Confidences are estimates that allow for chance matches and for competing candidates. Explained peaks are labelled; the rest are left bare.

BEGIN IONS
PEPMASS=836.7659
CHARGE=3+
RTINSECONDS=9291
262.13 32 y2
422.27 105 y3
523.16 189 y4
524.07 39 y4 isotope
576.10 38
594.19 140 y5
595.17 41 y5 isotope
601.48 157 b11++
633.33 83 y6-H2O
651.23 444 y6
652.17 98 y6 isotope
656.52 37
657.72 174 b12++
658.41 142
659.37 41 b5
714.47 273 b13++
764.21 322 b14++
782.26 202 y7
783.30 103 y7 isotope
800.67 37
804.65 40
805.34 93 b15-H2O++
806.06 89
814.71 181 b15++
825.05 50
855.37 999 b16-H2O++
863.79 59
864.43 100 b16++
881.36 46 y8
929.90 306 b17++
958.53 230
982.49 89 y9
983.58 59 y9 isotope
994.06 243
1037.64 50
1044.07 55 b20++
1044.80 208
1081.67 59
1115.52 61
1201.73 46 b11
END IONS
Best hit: (tmt)-SGVSVGPMEGALLVTVMGATC(cam)SR, probability 0.99
PTMs: a TMT 6/10/11-plex tag on the N-terminus and carbamidomethylation on C21
Molecular formula: C102[13C]4H183N28[15N]O34S3
Calculated monoisotopic mass: 2507.2749 Da
Mass error: +0.4 ppm
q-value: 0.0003
Source protein: Uncharacterized protein (PAPYR_1425, A0ABQ8USX0)
Residues: 167-189
Precursor neutral mass: 2507.276 Da
Order not fixed by the main ion series: S1-V5, G6-A11, S22-R23

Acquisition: Material from Paratrimastix pyriformis was analysed. Enzymatic digestion was performed using trypsin. Setup: Orbitrap Fusion, CID. Fragment m/z values are accurate only to about 0.5.